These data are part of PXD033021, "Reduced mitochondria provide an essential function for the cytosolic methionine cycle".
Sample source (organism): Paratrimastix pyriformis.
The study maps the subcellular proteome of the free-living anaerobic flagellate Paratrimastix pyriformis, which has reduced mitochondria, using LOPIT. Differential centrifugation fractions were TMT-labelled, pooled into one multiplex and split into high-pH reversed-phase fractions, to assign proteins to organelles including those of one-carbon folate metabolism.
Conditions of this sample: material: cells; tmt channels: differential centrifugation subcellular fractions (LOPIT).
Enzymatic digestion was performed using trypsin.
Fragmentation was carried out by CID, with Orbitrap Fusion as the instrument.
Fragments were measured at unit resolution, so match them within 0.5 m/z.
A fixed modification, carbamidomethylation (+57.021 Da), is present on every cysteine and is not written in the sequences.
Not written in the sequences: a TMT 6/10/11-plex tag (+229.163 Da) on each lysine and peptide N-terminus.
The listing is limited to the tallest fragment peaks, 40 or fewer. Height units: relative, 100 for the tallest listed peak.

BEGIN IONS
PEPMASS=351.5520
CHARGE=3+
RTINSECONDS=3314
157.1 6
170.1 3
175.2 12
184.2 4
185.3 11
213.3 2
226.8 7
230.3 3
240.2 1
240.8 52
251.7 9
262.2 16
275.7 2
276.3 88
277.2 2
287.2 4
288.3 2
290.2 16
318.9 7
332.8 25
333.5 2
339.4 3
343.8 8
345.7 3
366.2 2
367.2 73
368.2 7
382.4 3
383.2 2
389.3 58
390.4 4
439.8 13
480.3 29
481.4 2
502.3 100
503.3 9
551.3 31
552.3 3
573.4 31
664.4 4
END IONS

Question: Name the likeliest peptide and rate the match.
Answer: HLVADLR (confidence 90%)

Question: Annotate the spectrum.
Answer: y1-H2O 157.1 | y1 175.2 | b1^2+ 184.2 | b2^2+ 240.8 | y5^2+ 287.2 | b3^2+ 290.2 | a1 339.4 | y6^2+ 343.8 | b1 367.2 | b1 isotope 368.2 | b6^2+ 439.8 | b2 480.3 | b2 isotope 481.4 | a3 551.3 | y5 573.4

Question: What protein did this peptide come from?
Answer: Uncharacterized protein (PAPYR_3922, A0ABQ8USZ8), residues 26 to 32.

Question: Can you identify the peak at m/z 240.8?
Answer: m/z 240.8, ion b2^2+, the first 2 residues (HL), charge 2+.

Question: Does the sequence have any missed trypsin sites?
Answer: Zero missed sites.

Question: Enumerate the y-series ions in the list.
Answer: y1, y5 and y6.